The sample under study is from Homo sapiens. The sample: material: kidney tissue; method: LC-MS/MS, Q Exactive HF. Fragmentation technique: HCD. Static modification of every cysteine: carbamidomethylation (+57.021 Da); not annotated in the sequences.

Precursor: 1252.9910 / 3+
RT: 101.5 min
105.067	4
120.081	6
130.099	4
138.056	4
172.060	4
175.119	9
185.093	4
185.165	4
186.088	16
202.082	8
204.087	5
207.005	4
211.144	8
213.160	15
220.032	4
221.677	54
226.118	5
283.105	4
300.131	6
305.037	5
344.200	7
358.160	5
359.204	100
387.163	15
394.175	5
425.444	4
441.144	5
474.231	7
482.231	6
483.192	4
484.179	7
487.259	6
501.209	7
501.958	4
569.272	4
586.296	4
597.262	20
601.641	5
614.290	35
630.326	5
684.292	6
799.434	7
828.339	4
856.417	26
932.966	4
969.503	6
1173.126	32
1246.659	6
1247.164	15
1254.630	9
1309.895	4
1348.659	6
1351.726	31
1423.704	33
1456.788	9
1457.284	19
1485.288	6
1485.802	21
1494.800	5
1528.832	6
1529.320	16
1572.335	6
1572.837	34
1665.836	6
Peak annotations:
175.119,y(1) +R
359.204,y(3) +PS
474.231,y(4) +D
630.326,y(6) +GV
856.417,y(8) +PE
969.503,y(9) +L
1423.704,y(13)
1665.836,y(15) +NK
1173.126,y(21)^2+
1246.659,y(22)^2+ +F
1351.726,y(24)^2+ +PI
1456.788,y(26)^2+ +PL
1528.832,y(28)^2+ +SG
1572.335,y(29)^2+ +S
186.088,b(2) +NA
300.131,b(3) +N
387.163,b(4) +S
501.209,b(5) +N
614.290,b(6) +L
283.105,b(3)-NH3
483.192,b(5)-H2O
484.179,b(5)-NH3
597.262,b(6)-NH3
684.292,b(7)-NH3
586.296,a(6)
185.093,internal PS
185.165,internal LV-CO
202.082,internal NS
211.144,internal PL
213.160,internal LV
358.160,internal VEE
487.259,internal FPLE
120.081,immonium F
1247.164,y(22)^2+ isotope
1457.284,y(26)^2+ isotope
ID: NANSNLSSGPLPIFPLEQLVNKPVEELPEGVDPSR (confident)
Modifications: none; Mass error: +3.8 ppm; Share of listed intensity explained: 66%; Bond coverage: 18 of 34; From protein: Villin-1 (VIL1, P09327); Location: 754-788